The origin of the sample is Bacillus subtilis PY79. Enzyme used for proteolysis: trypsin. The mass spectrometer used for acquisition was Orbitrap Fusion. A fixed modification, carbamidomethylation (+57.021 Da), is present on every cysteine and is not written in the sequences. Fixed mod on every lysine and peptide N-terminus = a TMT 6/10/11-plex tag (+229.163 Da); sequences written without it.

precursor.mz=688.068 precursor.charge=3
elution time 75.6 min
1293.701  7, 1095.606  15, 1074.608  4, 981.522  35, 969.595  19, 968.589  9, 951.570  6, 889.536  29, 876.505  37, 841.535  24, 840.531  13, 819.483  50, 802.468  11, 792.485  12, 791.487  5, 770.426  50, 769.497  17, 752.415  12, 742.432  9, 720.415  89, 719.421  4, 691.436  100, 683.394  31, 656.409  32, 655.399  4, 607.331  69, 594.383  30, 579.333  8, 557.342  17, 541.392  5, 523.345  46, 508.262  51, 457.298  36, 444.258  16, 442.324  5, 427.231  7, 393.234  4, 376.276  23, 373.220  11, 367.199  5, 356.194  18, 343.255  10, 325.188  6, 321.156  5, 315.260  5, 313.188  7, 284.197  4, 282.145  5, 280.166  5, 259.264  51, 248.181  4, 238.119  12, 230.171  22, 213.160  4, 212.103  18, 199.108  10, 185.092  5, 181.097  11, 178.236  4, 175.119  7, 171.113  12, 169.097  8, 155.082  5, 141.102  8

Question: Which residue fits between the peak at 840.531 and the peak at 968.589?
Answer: Observed 128.058, residue mass 128.059, matched to glutamine (Q).

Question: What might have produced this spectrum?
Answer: INPESPNIQAIVIAPTR
Estimated probability: 99%

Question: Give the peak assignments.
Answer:
175.119: y1
230.171: tag ion
284.197: internal AIV
313.188: internal IQA
315.260: a1
325.188: internal PNI
343.255: b1
356.194: y3-NH3
373.220: y3
427.231: y4-NH3
444.258: y4
457.298: b2
557.342: y5
655.399: a4
656.409: y6
683.394: b4
742.432: a5
752.415: b5-H2O
769.497: y7
770.426: b5
840.531: y8
951.570: y9-NH3
968.589: y9
981.522: b7
1293.701: b10

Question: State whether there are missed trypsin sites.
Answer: None present.

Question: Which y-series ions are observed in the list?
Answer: y1, y3, y4, y5, y6, y7, y8 and y9.